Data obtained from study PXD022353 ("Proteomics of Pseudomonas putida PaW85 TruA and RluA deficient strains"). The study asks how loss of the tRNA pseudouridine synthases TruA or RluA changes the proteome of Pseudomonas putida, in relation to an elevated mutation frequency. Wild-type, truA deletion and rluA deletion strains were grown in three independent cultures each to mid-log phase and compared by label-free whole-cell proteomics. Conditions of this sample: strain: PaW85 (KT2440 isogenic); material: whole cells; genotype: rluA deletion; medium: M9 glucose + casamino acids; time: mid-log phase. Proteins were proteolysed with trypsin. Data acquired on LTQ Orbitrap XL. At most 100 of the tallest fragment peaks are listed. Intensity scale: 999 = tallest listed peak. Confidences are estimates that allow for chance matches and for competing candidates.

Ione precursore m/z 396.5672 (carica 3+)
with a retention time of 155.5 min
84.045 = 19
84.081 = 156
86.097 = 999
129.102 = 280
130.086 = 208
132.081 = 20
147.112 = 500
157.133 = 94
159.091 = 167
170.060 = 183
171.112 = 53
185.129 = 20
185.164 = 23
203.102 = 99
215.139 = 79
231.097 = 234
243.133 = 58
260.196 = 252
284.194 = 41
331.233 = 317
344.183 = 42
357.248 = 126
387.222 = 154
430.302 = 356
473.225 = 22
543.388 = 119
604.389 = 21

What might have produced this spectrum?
{"TEIEATLVALK": 0.99}

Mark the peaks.
84.045 [imm(E-H2O)], 84.081 [imm(K-NH3)], 86.097 [imm(L/I)], 129.102 [y1-H2O], 130.086 [y1-NH3], 147.112 [y1], 157.133 [int. AL-CO], 171.112 [int. VA], 185.129 [int. AL], 203.102 [a2], 215.139 [int. TL], 231.097 [b2], 243.133 [int. EI], 260.196 [y2], 284.194 [int. LVA], 331.233 [y3], 344.183 [b3], 430.302 [y4], 473.225 [b4], 543.388 [y5]